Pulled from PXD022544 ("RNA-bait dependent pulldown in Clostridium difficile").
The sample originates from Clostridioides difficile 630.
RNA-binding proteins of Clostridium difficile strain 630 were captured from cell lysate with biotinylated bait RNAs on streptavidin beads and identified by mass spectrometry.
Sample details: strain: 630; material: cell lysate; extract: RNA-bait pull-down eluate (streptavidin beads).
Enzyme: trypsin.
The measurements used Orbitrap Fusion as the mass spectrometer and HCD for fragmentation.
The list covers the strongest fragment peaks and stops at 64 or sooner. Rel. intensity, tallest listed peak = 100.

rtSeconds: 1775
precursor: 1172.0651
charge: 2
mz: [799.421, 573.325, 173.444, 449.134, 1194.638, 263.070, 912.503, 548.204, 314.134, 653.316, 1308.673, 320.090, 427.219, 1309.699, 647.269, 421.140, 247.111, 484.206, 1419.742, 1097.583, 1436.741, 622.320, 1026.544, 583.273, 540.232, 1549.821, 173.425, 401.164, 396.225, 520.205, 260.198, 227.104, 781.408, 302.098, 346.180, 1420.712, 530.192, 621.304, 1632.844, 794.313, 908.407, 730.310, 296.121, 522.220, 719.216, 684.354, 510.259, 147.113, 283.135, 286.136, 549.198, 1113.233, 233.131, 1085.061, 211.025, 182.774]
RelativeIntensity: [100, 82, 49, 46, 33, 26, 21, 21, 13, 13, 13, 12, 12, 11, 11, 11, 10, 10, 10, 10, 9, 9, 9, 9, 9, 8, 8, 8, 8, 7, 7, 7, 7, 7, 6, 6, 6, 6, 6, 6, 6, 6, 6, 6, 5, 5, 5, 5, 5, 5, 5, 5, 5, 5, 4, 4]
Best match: M(ox)DGEVVM(ox)IQNPANLPEPSEIK
Reliability: 99%
Mods: oxidation on M1 and oxidation on M7
Matched intensity: 79%
Cleavages seen: 16 of 20
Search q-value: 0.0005
Source protein: Elongation factor 4 (lepA, Q182F4)
Organism: Clostridioides difficile
Ion assignments:
147.113: y1
227.104: internal PE
247.111: internal VM(ox)
260.198: y2
263.070: b2
302.098: internal DGE
314.134: internal EPS
320.090: b3
346.180: internal VVM(ox)
396.225: internal PANL
401.164: internal DGEV
421.140: a4
427.219: internal PSEI
449.134: b4
484.206: b5-CH4SO
520.205: a5
530.192: b5-H2O
540.232: internal PEPSE
548.204: b5
573.325: y5
583.273: b6-CH4SO
622.320: internal PANLPE
647.269: b6
653.316: internal PEPSEI
684.354: y6-H2O
730.310: b7-CH4SO
781.408: y7-H2O
794.313: b7
799.421: y7
912.503: y8
1026.544: y9
1097.583: y10
1194.638: y11
1308.673: y12
1436.741: y13
1549.821: y14